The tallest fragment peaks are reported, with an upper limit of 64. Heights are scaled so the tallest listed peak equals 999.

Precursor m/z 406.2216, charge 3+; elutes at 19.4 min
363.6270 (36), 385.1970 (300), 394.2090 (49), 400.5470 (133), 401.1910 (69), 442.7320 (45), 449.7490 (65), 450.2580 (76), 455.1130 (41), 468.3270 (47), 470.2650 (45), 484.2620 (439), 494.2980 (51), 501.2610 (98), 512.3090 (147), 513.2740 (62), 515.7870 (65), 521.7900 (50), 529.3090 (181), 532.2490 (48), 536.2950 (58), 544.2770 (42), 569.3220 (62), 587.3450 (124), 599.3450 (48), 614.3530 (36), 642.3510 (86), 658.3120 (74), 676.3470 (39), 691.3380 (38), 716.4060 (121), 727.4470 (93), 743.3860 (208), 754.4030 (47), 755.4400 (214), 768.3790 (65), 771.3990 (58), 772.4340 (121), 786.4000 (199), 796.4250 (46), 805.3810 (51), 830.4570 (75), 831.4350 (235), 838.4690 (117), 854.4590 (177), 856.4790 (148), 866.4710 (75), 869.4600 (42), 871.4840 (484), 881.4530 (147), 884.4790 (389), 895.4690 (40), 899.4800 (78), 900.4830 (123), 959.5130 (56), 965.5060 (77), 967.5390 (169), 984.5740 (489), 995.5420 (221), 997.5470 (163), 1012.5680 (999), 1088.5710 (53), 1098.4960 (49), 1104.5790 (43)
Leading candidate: KEKDERILW
Confidence in the match: near certain, 99%
Next best: none found
Modified residues: none
Chemical formula: C55H89N15O16
Calculated monoisotopic mass: 1215.6612 Da
Intensity explained: 49%
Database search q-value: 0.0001
Source protein: Translocon-associated protein subunit gamma (SSR3, Q9UNL2)
Precursor neutral mass: 1215.643 Da
Interpreted peaks:
363.6270 36 none
385.1970 300 b6-17^2
394.2090 49 none
400.5470 133 p-17^3
401.1910 69 none
442.7320 45 none
449.7490 65 none
450.2580 76 b7^2
455.1130 41 none
468.3270 47 none
470.2650 45 none
484.2620 439 none
494.2980 51 none
501.2610 98 b4
512.3090 147 int. ERIL
513.2740 62 none
515.7870 65 none
521.7900 50 none
529.3090 181 none
532.2490 48 none
536.2950 58 y8-17^2
544.2770 42 none
569.3220 62 none
587.3450 124 y4
599.3450 48 none
614.3530 36 none
642.3510 86 none
658.3120 74 none
676.3470 39 none
691.3380 38 none
716.4060 121 y5
727.4470 93 none
743.3860 208 none
754.4030 47 none
755.4400 214 none
768.3790 65 b6-18
771.3990 58 none
772.4340 121 none
786.4000 199 b6
796.4250 46 none
805.3810 51 none
830.4570 75 none
831.4350 235 y6
838.4690 117 none
854.4590 177 none
856.4790 148 none
866.4710 75 none
869.4600 42 none
871.4840 484 a7
881.4530 147 b7-18
884.4790 389 none
895.4690 40 none
899.4800 78 b7
900.4830 123 none
959.5130 56 y7
965.5060 77 none
967.5390 169 none
984.5740 489 a8
995.5420 221 b8-17
997.5470 163 none
1012.5680 999 b8
1088.5710 53 y8
1098.4960 49 none
1104.5790 43 none

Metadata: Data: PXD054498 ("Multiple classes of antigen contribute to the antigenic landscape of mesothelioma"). In terms of species, the sample is from Homo sapiens. Recorded for this sample: material: pleural effusion cells; clinical group: epithelioid malignant pleural mesothelioma; extract: HLA class I peptides (W6/32 immunoprecipitation). No protease was added before measurement. The measurements were made on Bruker Daltonics timsTOF series.